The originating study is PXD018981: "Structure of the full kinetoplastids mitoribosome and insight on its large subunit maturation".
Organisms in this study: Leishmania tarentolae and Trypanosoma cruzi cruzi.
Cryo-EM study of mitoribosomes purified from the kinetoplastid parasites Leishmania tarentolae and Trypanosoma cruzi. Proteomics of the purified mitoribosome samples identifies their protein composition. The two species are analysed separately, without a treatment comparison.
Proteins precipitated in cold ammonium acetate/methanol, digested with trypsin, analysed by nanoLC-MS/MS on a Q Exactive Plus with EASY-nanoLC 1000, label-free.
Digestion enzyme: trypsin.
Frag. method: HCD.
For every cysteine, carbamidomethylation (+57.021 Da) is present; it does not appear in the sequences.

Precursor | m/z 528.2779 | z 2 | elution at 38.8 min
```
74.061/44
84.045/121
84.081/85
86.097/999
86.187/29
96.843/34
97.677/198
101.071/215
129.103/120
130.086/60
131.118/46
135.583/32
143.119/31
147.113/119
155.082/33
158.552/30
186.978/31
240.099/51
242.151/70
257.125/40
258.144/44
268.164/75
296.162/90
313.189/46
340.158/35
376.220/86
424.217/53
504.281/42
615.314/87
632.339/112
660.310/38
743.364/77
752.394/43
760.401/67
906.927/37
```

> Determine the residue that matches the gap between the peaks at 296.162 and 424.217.
The residue mass of glutamine (Q) is 128.059, which matches the gap of 128.055.

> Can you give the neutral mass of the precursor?
Neutral mass: 1054.541 Da; formula: (m/z − 1.00728) × 2.

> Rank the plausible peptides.
- (-17.03)-QALQQQTQK, firm, 99%

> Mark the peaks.
74.061 is Imm-T, 84.045 is a_1, 84.081 is Imm-K-NH3, 86.097 is Imm-L/I, 101.071 is Imm-Q, 129.103 is y_1-H2O, 130.086 is y_1-NH3, 147.113 is y_1, 155.082 is a_2, 242.151 is internal LQ, 257.125 is internal QQ, 258.144 is y_2-NH3, 268.164 is a_3, 296.162 is b_3, 313.189 is internal ALQ, 376.220 is y_3, 424.217 is b_4, 504.281 is y_4, 615.314 is y_5-NH3, 632.339 is y_5, 743.364 is y_6-NH3, 760.401 is y_6

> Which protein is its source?
Ribosomal protein L30 ferredoxin-like fold domain-containing protein (LtaPh_0408300, A0A640K8G1, Leishmania tarentolae), residues 273 to 281.

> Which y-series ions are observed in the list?
y1, y3, y4, y5 and y6.

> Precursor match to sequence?
+0.5 ppm, based on a calculated m/z of 528.2776.

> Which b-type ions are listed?
b3 and b4.